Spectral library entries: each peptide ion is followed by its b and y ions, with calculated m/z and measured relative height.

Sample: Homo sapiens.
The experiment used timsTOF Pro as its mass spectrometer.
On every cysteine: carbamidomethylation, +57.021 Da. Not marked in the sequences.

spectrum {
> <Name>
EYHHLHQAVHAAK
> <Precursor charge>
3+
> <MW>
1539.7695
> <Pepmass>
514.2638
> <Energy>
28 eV
|m/z (Th)|relative abundance|ion|
|---|---|---|
|697.839|100|b12++|
|626.802|70|b10++|
|473.220|59|b7++|
|289.187|58|y3|
|525.314|53|y5|
|430.172|51|b3|
|567.231|47|b4|
|596.352|47|y6|
|680.315|47|b5|
|724.410|43|y7|
|624.839|42|y11++|
|861.469|42|y8|
|817.374|30|b6|
|706.371|6|y12++|
}

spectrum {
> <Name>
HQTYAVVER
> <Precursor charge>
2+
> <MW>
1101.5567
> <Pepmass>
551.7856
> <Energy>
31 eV
|m/z (Th)|relative abundance|ion|
|---|---|---|
|837.446|100|y7|
|266.125|86|b2|
|573.336|83|y5|
|965.505|62|y8|
|403.230|50|y3|
|601.273|47|b5|
|502.298|47|y4|
|736.399|44|y6|
|367.172|42|b3|
|700.341|34|b6|
}

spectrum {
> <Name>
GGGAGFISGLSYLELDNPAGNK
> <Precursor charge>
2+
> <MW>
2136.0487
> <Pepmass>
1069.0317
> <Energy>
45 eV
|m/z (Th)|relative abundance|ion|
|---|---|---|
|1070.548|100|y10|
|318.177|89|y3|
|1320.643|80|y12|
|560.283|64|b7|
|715.337|63|y7|
|647.315|63|b8|
|704.336|61|b9|
|300.130|58|b5|
|486.267|25|y5|
|1577.781|18|y15|
}

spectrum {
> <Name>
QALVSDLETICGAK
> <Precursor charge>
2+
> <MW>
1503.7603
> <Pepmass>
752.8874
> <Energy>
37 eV
|m/z (Th)|relative abundance|ion|
|---|---|---|
|412.255|100|b4|
|649.334|91|y6|
|727.398|88|b7|
|499.287|85|b5|
|313.187|83|b3|
|1093.519|83|y10|
|1006.487|82|y9|
|1192.588|74|y11|
|435.202|72|y4|
|778.376|70|y7|
|891.460|57|y8|
|957.489|42|b9|
|1305.672|42|y12|
|548.286|9|y5|
}

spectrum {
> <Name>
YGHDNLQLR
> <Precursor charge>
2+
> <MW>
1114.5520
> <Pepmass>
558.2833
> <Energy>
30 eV
|m/z (Th)|relative abundance|ion|
|---|---|---|
|529.346|100|y4|
|288.203|63|y2|
|416.262|48|y3|
|700.305|45|b6|
|643.389|34|y5|
|941.448|20|b8|
}

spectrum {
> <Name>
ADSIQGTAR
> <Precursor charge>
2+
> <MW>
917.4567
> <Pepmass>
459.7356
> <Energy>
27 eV
|m/z (Th)|relative abundance|ion|
|---|---|---|
|732.400|100|y7|
|645.368|97|y6|
|532.284|93|y5|
|847.427|85|y8|
|387.187|84|b4|
|572.267|84|b6|
|515.246|72|b5|
|404.225|66|y4|
}

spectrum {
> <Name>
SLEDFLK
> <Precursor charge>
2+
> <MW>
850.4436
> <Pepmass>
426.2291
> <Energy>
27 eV
|m/z (Th)|relative abundance|ion|
|---|---|---|
|407.265|100|y3|
|260.197|68|y2|
|764.419|58|y6|
|522.292|54|y4|
|651.335|51|y5|
}

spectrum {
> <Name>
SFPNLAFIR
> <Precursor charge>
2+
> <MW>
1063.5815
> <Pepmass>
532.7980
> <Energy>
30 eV
|m/z (Th)|relative abundance|ion|
|---|---|---|
|830.488|100|y7|
|733.436|91|y6|
|619.393|83|y5|
|435.271|29|y3|
|506.309|23|y4|
}

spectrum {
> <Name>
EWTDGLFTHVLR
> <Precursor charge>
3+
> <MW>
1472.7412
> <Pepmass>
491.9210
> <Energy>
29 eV
|m/z (Th)|relative abundance|ion|
|---|---|---|
|772.446|100|y6|
|625.378|91|y5|
|386.727|66|y6++|
|529.293|57|y9++|
|579.817|38|y10++|
|443.269|36|y7++|
|524.330|34|y4|
|288.203|30|y2|
|313.193|27|y5++|
|387.271|27|y3|
|471.780|26|y8++|
|942.552|21|y8|
|1057.579|18|y9|
|885.531|18|y7|
|702.309|17|b6|
|316.129|13|b2|
}

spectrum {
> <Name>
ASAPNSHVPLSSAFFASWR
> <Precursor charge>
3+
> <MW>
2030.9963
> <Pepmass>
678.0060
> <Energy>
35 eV
|m/z (Th)|relative abundance|ion|
|---|---|---|
|519.267|100|y4|
|666.336|69|y5|
|813.404|63|y6|
|1268.642|63|y11|
|448.230|62|y3|
|634.825|51|y11++|
|764.369|38|b8|
|441.209|34|b5|
|431.214|29|b9++|
|333.672|28|y5++|
|901.952|26|y16++|
|1219.607|26|b13|
|684.359|24|y12++|
|971.473|24|y8|
|361.198|21|y2|
|531.272|21|b11++|
|861.421|20|b9|
|1171.589|19|y10|
|1061.537|19|b11|
|586.298|16|y10++|
|937.471|16|y17++|
|442.724|15|y7++|
|974.505|12|b10|
|665.300|12|b7|
|884.441|12|y7|
|1058.505|10|y9|
|1148.569|9|b12|
}

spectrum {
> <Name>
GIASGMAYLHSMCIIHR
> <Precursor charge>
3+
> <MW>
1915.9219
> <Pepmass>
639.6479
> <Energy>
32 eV
|m/z (Th)|relative abundance|ion|
|---|---|---|
|916.449|100|y7|
|1053.508|80|y8|
|794.881|61|y13++|
|700.850|60|y11++|
|766.370|53|y12++|
|698.377|47|y5|
|829.417|33|y6|
|751.344|28|b8|
}

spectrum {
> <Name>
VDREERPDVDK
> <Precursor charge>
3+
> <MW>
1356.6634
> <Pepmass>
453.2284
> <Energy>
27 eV
|m/z (Th)|relative abundance|ion|
|---|---|---|
|606.286|100|b10++|
|499.239|95|b8++|
|500.246|93|b4|
|371.204|79|b3|
|548.773|62|b9++|
|476.235|51|y4|
|629.289|51|b5|
|785.390|49|b6|
|573.288|44|y5|
}

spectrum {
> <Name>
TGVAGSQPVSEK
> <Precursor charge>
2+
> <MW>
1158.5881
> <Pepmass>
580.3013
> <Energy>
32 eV
|m/z (Th)|relative abundance|ion|
|---|---|---|
|902.458|100|y9|
|559.309|62|y5|
|884.447|62|b10|
|831.421|43|y8|
|1058.548|32|y11|
|774.399|5|y7|
}